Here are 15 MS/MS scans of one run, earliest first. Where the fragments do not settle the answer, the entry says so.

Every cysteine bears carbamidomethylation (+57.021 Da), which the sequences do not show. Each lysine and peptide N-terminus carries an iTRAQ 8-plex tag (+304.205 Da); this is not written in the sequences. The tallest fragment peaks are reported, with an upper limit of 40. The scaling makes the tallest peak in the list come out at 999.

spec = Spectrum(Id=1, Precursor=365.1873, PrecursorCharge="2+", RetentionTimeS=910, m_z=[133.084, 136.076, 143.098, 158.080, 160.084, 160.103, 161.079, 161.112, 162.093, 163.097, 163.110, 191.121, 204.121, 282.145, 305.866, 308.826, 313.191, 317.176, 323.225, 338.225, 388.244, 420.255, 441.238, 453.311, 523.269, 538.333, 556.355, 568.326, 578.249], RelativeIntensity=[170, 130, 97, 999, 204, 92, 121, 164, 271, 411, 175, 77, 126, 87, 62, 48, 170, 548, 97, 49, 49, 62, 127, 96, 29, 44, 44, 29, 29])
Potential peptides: not identified

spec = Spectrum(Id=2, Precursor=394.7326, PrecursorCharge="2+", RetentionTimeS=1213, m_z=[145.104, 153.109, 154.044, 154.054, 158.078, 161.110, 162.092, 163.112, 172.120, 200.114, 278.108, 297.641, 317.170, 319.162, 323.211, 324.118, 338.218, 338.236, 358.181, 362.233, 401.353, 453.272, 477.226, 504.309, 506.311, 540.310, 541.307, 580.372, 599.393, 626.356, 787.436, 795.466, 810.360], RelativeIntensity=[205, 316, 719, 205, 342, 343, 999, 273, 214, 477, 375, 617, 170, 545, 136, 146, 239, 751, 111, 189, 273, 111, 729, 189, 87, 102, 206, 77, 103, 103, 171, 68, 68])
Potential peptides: unassigned

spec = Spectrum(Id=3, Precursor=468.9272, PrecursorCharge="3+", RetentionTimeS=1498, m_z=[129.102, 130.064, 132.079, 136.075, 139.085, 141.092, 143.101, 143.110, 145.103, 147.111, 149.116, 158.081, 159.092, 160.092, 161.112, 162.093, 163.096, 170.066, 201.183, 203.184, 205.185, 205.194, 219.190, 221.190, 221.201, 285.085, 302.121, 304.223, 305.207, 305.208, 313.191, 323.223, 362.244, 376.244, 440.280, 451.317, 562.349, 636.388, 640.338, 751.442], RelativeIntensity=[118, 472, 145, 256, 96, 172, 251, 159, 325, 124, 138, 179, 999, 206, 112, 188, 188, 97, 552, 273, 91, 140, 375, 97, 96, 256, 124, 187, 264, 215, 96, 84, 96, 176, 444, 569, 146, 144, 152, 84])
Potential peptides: no confident match

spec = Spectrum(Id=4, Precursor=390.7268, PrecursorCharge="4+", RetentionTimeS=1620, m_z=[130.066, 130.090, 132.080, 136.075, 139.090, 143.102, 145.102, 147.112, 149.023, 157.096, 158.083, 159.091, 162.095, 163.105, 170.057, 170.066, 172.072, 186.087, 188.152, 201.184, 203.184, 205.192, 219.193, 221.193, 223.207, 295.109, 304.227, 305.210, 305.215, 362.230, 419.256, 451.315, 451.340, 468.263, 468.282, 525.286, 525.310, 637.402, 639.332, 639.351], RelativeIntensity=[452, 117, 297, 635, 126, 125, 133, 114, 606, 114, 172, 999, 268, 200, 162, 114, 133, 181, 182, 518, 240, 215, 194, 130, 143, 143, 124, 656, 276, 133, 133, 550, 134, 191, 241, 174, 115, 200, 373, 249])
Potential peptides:
- YGNANVWK 0.25
Ion assignments: 159.091 Imm-W | 136.075 Imm-Y | 451.315 y1 | 639.332 b3 | 305.215 tag ion | 468.282 b1 | 637.402 y2

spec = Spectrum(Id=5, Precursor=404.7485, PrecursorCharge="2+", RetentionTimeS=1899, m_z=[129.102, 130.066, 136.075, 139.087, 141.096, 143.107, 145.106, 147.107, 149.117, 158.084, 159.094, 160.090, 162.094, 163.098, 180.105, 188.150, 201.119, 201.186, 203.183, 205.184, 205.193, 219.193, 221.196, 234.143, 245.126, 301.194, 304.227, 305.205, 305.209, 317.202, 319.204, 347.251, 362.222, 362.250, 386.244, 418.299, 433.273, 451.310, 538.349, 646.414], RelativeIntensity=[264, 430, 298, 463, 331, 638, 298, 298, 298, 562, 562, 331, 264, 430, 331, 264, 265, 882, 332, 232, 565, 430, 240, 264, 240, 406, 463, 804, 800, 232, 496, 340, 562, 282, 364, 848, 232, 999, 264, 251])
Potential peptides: not identified

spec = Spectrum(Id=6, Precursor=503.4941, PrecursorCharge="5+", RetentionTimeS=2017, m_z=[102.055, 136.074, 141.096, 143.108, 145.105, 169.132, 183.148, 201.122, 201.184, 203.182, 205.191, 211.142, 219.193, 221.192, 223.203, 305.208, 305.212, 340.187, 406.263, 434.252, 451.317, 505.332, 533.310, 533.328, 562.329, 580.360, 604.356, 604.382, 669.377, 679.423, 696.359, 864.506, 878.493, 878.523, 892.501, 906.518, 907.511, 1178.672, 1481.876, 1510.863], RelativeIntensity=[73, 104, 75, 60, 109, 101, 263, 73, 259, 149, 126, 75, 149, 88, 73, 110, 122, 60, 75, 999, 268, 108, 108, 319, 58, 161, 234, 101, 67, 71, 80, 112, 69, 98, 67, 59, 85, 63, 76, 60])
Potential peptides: not identified

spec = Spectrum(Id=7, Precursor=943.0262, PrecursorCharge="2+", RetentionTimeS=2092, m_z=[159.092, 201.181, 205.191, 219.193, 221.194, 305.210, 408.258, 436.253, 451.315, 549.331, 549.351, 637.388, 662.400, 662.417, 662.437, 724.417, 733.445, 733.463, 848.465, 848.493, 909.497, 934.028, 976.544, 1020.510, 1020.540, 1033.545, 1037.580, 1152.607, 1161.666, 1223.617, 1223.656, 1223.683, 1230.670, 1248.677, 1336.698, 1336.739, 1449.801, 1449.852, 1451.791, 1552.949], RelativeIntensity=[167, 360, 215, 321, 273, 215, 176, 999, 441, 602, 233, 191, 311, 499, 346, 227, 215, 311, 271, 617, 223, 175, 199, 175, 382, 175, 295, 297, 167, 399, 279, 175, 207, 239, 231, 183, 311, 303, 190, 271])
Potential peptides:
- MIIDFLMEHK 0.60
Ion assignments: 436.253 b1 | 549.331 b2 | 662.417 b3 | 451.315 y1 | 1449.801 y9 | 1037.580 b6 | 1223.656 y7 | 848.465 y4 | 305.210 tag ion | 1336.739 y8 | 408.258 a1 | 934.028 p-H2O^2+

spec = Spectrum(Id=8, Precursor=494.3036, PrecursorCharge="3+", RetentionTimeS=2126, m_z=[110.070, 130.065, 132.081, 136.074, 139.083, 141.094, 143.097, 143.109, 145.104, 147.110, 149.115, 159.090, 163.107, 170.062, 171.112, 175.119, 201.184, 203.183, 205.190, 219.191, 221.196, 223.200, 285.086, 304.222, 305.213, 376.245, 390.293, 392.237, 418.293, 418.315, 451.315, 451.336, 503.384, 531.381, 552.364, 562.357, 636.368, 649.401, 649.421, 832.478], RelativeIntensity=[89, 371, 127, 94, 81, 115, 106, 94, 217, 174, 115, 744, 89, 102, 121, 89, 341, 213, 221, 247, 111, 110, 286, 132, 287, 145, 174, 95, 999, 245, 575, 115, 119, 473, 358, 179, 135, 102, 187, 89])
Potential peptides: none found

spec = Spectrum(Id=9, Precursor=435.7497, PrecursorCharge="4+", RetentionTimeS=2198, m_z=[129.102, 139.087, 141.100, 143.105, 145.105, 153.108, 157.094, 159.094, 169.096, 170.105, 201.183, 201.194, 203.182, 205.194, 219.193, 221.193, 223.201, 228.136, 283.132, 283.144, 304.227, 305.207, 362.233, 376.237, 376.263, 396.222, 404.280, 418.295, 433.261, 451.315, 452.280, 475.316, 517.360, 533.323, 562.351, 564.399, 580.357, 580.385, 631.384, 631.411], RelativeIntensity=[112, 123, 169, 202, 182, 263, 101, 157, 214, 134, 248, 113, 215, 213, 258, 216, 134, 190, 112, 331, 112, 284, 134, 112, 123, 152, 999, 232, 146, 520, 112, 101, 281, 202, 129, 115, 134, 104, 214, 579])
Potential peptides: unassigned

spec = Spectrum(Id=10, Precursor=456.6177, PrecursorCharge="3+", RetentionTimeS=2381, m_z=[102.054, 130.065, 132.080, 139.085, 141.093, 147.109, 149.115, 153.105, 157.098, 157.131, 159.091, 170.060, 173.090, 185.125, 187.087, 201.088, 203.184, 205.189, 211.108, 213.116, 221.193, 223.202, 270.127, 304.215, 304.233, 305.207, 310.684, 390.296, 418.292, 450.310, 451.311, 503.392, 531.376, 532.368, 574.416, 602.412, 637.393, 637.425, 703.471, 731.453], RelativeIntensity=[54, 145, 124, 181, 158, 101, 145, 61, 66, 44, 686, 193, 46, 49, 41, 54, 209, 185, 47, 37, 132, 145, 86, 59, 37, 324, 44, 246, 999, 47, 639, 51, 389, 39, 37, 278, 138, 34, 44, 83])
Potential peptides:
- LLEADAK 0.50
Ion assignments: 418.292 b1 | 451.311 y1 | 531.376 b2 | 305.207 tag ion | 390.296 a1 | 731.453 b4 | 102.054 Imm-E

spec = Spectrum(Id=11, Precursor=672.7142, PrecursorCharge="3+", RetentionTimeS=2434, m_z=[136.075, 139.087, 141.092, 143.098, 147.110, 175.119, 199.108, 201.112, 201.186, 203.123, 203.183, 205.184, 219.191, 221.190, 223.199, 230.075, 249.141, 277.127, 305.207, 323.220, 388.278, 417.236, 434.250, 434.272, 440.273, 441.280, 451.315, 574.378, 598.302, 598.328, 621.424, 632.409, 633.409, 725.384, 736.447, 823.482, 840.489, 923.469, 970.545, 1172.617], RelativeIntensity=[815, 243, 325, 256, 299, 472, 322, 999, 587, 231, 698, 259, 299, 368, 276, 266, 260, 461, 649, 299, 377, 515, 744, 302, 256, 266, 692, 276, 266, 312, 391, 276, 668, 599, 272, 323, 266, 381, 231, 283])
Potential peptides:
- NPPPLSLCPDGLK 0.55
Ion assignments: 451.315 y1 | 621.424 y3 | 823.482 b5 | 736.447 y4

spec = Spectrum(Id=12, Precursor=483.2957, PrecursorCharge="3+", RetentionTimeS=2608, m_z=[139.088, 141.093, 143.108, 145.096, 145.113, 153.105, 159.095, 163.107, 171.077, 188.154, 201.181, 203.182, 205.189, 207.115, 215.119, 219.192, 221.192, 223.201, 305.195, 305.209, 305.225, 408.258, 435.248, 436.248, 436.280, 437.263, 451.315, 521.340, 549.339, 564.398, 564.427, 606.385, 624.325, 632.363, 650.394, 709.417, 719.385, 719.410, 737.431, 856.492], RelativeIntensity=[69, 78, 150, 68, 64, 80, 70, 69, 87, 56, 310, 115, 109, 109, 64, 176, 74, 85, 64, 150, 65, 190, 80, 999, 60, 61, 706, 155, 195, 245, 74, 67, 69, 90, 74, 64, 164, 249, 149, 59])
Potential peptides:
- MLTSFLK 0.90
Calculated mass: 1446.8730 Da | Precursor mass error: -5.3 ppm | Bonds covered: 6 of 6
Ion assignments: 436.248 b1 | 451.315 y1 | 719.410 b4-H2O | 564.398 y2 | 549.339 b2 | 408.258 a1 | 521.340 a2 | 737.431 b4 | 632.363 b3-H2O | 650.394 b3 | 709.417 a4

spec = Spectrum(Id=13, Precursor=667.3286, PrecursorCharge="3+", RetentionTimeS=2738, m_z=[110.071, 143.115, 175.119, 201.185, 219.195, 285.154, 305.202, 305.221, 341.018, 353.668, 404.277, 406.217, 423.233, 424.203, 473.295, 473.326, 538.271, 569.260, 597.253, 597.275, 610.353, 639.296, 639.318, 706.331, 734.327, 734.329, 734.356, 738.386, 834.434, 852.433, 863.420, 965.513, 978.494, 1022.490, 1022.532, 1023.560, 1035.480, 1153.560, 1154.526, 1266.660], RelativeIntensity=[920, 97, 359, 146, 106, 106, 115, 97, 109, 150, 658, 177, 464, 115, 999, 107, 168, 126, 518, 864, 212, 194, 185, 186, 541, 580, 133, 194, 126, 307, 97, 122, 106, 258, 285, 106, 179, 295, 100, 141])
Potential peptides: no peptide assigned

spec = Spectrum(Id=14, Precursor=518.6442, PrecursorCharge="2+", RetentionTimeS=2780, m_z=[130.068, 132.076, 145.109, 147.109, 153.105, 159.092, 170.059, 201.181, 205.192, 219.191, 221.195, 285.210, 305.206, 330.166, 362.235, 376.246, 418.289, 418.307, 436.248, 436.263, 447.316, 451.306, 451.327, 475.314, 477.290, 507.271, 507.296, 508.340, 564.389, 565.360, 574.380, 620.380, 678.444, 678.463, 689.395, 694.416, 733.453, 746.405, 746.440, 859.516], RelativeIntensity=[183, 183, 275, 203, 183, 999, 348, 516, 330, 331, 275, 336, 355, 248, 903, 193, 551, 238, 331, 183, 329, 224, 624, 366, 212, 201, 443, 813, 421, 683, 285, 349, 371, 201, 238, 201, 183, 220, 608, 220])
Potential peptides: unknown

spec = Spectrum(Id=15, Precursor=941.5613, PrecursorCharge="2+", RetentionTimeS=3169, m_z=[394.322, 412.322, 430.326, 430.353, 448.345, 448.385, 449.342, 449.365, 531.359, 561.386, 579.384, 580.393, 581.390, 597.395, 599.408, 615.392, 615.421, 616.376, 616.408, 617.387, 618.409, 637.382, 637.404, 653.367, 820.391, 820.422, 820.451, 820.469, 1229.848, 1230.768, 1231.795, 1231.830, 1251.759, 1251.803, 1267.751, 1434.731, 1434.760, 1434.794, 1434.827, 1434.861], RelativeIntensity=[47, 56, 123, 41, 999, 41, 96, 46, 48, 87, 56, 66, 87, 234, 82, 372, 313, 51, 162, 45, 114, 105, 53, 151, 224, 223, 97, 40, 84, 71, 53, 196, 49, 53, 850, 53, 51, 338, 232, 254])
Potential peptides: none found

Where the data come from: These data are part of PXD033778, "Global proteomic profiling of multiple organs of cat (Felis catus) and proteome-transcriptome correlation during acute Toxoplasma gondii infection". Sample species: Felis catus. Conditions of this sample: time: 7 days post-infection. Protein digestion was performed with trypsin. Instrument: TripleTOF 5600.